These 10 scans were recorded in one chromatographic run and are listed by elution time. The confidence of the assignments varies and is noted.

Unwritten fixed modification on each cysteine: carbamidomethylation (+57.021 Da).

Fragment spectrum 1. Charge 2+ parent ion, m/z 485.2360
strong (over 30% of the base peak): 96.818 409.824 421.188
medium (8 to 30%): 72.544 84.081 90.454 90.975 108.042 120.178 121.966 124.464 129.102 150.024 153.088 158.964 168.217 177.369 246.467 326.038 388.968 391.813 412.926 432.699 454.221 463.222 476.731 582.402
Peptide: unassigned

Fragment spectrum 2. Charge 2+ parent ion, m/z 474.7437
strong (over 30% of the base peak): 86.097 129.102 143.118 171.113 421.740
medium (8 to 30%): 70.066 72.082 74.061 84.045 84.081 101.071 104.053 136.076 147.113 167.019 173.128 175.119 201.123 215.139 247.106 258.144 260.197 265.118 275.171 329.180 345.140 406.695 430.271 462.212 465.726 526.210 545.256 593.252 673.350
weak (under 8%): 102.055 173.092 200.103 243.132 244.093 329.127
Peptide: unknown

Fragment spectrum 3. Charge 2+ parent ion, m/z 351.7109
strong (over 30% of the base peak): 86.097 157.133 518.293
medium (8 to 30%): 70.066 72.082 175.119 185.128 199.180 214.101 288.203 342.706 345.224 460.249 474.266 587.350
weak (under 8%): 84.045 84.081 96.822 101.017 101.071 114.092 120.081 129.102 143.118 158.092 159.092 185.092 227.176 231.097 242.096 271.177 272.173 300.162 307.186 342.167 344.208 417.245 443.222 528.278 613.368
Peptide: no peptide assigned

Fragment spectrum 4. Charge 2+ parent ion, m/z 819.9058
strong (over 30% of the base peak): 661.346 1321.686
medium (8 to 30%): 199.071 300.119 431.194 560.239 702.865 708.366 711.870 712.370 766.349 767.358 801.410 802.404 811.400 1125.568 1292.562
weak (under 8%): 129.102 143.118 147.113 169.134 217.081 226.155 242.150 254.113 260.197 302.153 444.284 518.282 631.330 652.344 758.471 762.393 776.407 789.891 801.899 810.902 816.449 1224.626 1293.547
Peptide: no confident match

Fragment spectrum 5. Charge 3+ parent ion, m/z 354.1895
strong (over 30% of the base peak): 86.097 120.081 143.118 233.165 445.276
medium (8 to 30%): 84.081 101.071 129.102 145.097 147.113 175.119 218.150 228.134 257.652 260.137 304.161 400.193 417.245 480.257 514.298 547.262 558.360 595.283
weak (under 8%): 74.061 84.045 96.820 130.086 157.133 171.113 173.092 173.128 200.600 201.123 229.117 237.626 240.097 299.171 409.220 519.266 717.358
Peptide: unidentified

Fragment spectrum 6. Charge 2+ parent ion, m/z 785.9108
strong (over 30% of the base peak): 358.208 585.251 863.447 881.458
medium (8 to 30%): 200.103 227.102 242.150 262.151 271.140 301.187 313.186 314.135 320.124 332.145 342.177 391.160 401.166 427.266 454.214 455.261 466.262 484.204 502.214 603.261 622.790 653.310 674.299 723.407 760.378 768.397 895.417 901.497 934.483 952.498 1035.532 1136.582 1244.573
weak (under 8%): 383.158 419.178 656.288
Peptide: unassigned

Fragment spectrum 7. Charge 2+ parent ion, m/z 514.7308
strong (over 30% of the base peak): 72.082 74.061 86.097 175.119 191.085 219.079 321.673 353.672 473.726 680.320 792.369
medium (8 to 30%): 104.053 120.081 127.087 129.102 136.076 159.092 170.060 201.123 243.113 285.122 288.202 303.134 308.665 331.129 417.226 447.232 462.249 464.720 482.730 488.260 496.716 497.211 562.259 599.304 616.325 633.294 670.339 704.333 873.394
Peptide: unassigned

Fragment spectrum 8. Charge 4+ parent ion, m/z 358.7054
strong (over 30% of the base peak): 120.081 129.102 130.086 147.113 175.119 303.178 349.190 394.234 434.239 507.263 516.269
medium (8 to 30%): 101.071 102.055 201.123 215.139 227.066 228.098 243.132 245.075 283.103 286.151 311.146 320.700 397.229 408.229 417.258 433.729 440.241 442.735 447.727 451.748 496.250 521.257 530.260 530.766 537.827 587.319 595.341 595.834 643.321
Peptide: unknown

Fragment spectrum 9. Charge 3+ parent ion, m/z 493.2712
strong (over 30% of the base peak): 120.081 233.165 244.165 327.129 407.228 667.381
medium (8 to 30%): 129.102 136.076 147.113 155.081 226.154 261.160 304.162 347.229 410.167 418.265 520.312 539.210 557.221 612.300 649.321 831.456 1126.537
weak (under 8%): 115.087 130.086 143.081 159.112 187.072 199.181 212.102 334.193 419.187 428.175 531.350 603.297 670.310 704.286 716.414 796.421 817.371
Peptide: not identified

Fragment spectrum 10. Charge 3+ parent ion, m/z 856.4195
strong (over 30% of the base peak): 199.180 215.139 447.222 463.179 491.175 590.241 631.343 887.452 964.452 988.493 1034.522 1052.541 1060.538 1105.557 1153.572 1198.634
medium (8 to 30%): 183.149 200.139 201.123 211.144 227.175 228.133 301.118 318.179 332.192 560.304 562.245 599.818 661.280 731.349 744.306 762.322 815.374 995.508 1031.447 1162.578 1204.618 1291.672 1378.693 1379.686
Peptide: not identified

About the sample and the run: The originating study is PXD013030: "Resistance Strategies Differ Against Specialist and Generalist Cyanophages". Recorded for this sample: organism: Synechococcus; treatment: uninfected. For digestion, trypsin was used. Instrument and fragmentation method: Q Exactive, HCD.